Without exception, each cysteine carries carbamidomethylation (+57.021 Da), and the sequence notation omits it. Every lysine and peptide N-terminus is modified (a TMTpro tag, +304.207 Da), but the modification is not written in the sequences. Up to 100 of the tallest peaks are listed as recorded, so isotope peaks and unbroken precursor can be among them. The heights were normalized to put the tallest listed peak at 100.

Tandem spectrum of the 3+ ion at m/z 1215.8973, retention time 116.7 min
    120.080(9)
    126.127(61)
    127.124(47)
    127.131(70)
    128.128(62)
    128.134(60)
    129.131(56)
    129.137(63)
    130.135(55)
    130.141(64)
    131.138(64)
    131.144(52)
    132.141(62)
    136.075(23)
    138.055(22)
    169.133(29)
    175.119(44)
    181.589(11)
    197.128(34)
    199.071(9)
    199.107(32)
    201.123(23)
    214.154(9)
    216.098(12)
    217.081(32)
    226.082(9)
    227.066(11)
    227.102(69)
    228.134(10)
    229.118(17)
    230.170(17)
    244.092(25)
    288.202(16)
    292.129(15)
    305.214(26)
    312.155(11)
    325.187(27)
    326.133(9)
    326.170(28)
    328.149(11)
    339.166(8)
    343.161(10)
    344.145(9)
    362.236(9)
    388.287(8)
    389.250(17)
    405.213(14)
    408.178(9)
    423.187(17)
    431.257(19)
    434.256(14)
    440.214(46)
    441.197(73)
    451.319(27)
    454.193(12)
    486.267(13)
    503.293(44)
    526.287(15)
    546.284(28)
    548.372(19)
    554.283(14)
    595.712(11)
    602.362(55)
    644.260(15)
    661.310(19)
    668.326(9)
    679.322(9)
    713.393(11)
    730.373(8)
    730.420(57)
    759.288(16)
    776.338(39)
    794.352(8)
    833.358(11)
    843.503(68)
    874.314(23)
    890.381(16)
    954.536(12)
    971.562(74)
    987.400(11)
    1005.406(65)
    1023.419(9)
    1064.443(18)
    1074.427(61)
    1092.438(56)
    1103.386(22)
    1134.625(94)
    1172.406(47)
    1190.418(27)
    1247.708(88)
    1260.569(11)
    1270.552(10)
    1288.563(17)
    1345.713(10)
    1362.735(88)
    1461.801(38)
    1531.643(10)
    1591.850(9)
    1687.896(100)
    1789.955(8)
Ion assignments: 175.12 is y1 | 288.20 is y2 | 389.25 is y3 | 503.29 is y4 | 602.36 is y5 | 730.42 is y6 | 843.50 is y7 | 971.56 is y8 | 1134.63 is y9 | 1247.71 is y10 | 1362.74 is y11 | 1461.80 is y12 | 1687.90 is y14 | 362.24 is b1 | 644.26 is b3 | 759.29 is b4 | 874.31 is b5 | 1103.39 is b8 | 1190.42 is b9 | 486.27 is y4-NH3 | 713.39 is y6-NH3 | 954.54 is y8-NH3 | 1345.71 is y11-NH3 | 431.26 is b2-H3PO4 | 546.28 is b3-H3PO4 | 661.31 is b4-H3PO4 | 776.34 is b5-H3PO4 | 833.36 is b6-H3PO4 | 890.38 is b7-H3PO4 | 1005.41 is b8-H3PO4 | 1092.44 is b9-H3PO4 | 1172.41 is b9-H2O | 1288.56 is b11-H3PO4 | 1531.64 is b13-H3PO4 | 169.13 is int PV-CO | 197.13 is int PV | 199.07 is int DT-H2O | 199.11 is int TP | 201.12 is int DI-CO | 216.10 is int NT | 217.08 is int DT | 227.10 is int PE | 228.13 is int VQ | 229.12 is int DI | 244.09 is int QD | 292.13 is int YQ | 325.19 is int PVQ | 326.17 is int PEV | 328.15 is int TPE | 343.16 is int VQD | 344.15 is int DID | 405.21 is int LYQ | 440.21 is int PVQD | 441.20 is int PEVD | 554.28 is int PEVDL | 668.33 is int PVQDID | 136.08 is Y immonium | 305.21 is cleaved tag | 126.13 is tag reporter | 127.12 is tag reporter | 127.13 is tag reporter | 128.13 is tag reporter | 128.13 is tag reporter | 129.13 is tag reporter | 129.14 is tag reporter | 130.14 is tag reporter | 130.14 is tag reporter | 131.14 is tag reporter | 131.14 is tag reporter | 132.14 is tag reporter
Top hit: GS[Phospho]DDDGGDSPVQDIDTPEVDLYQLQVNTLR
Match confidence: near certain, 99%
Runners-up: -
Elemental formula: C144[13C]7H239N38[15N]2O62P
Error: +0.2 ppm
Intensity explained: 86%
Bonds covered: 19 of 29
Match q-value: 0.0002
From protein: Histone deacetylase complex subunit SAP30 (Sap30, O88574)
Precursor neutral mass: 3644.670 Da
Order not shown by the fragments: S2-D3, G6-D8, P10-T16, P17-E18

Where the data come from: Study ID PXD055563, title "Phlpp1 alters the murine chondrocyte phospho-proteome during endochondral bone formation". In terms of species, the sample is from Mus musculus. Sample details: material: chondrocytes; extract: phosphopeptide enriched (Fe-NTA); fraction: 09. The proteins underwent trypsin digestion. Spectrometer: Orbitrap Fusion Lumos.